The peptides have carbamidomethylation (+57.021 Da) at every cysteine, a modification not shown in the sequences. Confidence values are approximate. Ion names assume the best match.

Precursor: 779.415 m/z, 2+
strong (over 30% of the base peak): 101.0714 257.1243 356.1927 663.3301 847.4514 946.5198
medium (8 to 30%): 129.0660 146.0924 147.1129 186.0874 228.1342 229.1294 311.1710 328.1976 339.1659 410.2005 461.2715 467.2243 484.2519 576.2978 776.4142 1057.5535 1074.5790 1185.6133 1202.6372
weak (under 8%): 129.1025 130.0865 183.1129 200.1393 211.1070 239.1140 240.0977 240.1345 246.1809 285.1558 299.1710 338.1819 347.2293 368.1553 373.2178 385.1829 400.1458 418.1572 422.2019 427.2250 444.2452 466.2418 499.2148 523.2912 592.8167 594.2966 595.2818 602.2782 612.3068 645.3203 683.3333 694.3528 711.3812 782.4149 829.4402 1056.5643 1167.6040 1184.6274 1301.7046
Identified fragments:
y1 +K	147.1129
y2 +V	246.1809
y3 +T	347.2293
y4 +N	461.2715
y5 +D	576.2978
y6 +S	663.3301
y7 +I	776.4142
y8 +A	847.4514
y9 +V	946.5198
y10 +Q	1074.5790
y11 +Q	1202.6372
y12 +V	1301.7046
b2 +AG	129.0660
b3 +Q	257.1243
b4 +V	356.1927
b5 +Q	484.2519
b6 +Q	612.3068
b7 +V	711.3812
b8 +A	782.4149
y1-18	129.1025
y1-17	130.0865
y4-17	444.2452
y6-18	645.3203
y8-18	829.4402
y10-18	1056.5643
y10-17	1057.5535
y11-18	1184.6274
y11-17	1185.6133
y11-18^2+	592.8167
b3-18	239.1140
b3-17	240.0977
b4-18	338.1819
b4-17	339.1659
b5-18	466.2418
b5-17	467.2243
b6-18	594.2966
b6-17	595.2818
b7-17	694.3528
a2	101.0714
a3	229.1294
a4	328.1976
GQ internal	186.0874
QV-28 internal	200.1393
QV internal	228.1342
GQV internal	285.1558
QVA internal	299.1710
SDNT internal	418.1572
Best candidate: AGQVQQVAISDNTVK, probability 99%
Elemental formula: C65H112N20O24
Calculated monoisotopic mass: 1556.8158 Da
Share of listed intensity explained: 87%
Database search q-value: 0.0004
Neutral mass: 1556.815 Da
Order not shown by the fragments: A1-G2

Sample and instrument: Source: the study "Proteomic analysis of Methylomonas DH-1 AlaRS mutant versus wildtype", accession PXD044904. The sample was sourced from Methylomonas sp. Cleaved with trypsin. The instrument was Q Exactive Plus, and the fragmentation method was HCD.